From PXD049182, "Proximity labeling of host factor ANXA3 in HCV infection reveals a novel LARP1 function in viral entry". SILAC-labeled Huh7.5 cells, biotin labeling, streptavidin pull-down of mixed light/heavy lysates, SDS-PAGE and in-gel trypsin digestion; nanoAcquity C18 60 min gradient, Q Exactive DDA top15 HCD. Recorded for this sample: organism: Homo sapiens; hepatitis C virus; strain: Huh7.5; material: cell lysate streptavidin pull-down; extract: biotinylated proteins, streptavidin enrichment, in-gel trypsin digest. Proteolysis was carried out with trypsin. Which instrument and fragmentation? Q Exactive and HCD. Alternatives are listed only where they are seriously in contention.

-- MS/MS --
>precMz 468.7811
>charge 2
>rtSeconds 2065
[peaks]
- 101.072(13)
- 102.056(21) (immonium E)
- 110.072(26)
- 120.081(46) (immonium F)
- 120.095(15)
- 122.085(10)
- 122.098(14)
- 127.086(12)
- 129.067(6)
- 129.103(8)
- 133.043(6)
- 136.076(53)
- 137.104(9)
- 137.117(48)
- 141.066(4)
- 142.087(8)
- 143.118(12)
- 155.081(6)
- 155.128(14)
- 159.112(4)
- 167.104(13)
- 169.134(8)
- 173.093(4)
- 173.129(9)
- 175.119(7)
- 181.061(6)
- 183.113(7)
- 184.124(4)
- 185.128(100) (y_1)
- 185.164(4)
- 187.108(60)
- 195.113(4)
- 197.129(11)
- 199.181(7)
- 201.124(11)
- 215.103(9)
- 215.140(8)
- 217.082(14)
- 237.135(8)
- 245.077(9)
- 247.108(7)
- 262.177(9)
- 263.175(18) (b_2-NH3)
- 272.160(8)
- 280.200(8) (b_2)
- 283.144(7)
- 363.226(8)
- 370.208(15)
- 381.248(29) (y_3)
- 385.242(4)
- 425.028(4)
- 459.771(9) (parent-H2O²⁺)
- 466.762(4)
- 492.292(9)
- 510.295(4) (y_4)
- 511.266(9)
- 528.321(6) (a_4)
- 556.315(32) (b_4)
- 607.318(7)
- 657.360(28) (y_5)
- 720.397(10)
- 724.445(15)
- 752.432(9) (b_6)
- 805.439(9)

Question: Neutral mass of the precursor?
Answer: That works out to 935.548 Da: (m/z − 1.00728) × 2.

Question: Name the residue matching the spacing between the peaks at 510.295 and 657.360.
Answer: The match is phenylalanine (F): gap 147.065, residue mass 147.068.

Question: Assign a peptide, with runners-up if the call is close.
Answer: LR(+10)FEPVR(+10)
Confidence in the match: fairly high
Lower-ranked matches: nothing close

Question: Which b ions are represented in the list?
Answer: b2, b4 and b6.

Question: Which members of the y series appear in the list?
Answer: y1, y3, y4 and y5.

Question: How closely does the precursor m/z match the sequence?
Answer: Calculated m/z: 468.7801; error: +2.2 ppm.